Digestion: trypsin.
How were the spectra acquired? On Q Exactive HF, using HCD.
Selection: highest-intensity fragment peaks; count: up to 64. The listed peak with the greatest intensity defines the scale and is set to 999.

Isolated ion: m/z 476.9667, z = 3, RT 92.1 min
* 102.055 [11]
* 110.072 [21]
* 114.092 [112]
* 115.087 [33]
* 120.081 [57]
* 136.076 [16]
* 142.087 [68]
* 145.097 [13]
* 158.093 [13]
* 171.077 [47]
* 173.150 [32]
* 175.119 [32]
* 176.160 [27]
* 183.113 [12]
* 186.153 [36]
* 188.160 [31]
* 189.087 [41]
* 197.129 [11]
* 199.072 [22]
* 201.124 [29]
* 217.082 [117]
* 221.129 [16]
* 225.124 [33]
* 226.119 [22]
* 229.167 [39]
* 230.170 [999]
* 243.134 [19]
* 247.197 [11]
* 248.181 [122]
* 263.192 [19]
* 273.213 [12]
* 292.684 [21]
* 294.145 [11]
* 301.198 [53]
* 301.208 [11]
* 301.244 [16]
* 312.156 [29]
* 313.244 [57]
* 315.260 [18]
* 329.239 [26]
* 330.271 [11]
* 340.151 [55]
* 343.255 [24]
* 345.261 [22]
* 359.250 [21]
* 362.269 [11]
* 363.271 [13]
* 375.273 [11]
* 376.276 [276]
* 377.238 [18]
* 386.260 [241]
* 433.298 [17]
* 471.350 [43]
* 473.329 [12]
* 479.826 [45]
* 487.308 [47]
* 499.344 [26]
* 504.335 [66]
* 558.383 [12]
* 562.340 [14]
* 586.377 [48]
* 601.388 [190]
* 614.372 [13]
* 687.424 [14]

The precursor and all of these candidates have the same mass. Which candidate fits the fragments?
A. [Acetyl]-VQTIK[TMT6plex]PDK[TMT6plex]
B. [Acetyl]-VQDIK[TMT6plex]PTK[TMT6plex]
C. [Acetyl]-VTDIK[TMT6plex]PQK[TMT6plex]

Candidate C. Count of matched b and y ions: 2 for A, 2 for B and 7 for C.

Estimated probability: 99%
Peak assignments: {"114.092": "a1", "142.087": "b1", "225.124": "b2-H2O", "230.170": "tag ion", "243.134": "b2", "292.684": "y3-NH3^2", "301.198": "y3^2", "340.151": "b3-H2O", "359.250": "y1-NH3", "376.276": "y1", "479.826": "y4^2", "487.308": "y2-NH3", "504.335": "y2", "586.377": "DIK[TMT6plex] internal", "601.388": "y3", "687.424": "TDIK[TMT6plex] internal"}